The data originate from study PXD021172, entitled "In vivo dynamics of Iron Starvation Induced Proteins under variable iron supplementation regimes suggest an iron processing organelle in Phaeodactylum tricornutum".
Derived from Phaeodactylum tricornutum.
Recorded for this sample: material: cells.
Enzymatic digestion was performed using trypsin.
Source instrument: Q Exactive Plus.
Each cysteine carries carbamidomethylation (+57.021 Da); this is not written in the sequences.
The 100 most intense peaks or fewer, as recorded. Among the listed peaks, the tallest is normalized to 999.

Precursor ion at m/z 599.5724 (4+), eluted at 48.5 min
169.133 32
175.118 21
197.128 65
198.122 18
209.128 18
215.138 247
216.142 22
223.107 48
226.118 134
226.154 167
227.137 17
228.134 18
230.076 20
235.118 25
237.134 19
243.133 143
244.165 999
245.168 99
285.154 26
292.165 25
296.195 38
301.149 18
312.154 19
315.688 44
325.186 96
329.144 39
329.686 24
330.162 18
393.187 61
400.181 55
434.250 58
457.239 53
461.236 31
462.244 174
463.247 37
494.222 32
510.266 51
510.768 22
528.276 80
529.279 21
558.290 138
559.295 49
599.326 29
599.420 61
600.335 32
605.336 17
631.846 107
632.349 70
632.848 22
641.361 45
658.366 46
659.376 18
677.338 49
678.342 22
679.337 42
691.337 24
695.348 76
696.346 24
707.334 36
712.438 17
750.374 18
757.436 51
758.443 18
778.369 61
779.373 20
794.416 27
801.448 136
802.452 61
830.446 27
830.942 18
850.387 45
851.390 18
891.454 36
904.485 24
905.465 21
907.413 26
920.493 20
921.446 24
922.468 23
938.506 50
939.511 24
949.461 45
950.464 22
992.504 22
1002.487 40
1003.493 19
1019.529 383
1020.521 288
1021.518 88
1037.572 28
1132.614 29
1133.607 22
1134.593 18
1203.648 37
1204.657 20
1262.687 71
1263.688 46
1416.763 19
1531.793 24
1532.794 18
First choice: IESYKDGGVAIPQVHPVVFDPK, 0.99
Modifications: none; Intensity explained: 60%; Bonds covered: 9 of 21; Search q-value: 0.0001; Source protein: Carbonic anhydrase (ptca2, Q5W8G5); Protein's organism: Phaeodactylum tricornutum; Residues the ladder does not order: I1-E2, Y4-G8, A10-I11, P12-Q13, P16-D20, P21-K22
Fragment assignments:
- 169.133: int PV-CO
- 197.128: int PV
- 198.122: int PQ-CO
- 215.138: a2
- 216.142: a2 isotope
- 226.118: int PQ
- 226.154: y2-H2O
- 227.137: y2-NH3
- 228.134: int QV
- 230.076: int DGG
- 235.118: int HP
- 237.134: int VH
- 243.133: b2
- 244.165: y2
- 245.168: y2 isotope
- 285.154: int GGVA
- 292.165: int YK
- 296.195: int PVV
- 301.149: int KDG
- 312.154: b3-H2O
- 325.186: int PQV
- 329.144: int DGGV
- 330.162: b3
- 461.236: int VVFD
- 462.244: int PQVH
- 463.247: int PQVH isotope
- 494.222: int SYKD
- 558.290: b11-H2O^2
- 559.295: int PQVHP
- 631.846: y11^2
- 632.349: y11^2 isotope
- 632.848: y11^2 2nd isotope
- 658.366: int PQVHPV
- 659.376: int PQVHPV isotope
- 801.448: y7
- 802.452: y7 isotope
- 850.387: b8
- 851.390: b8 isotope
- 920.493: y8-H2O
- 938.506: y8
- 939.511: y8 isotope
- 949.461: b9
- 950.464: b9 isotope
- 1002.487: b10-H2O
- 1003.493: b10-H2O isotope
- 1037.572: y9
- 1262.687: y11
- 1263.688: y11 isotope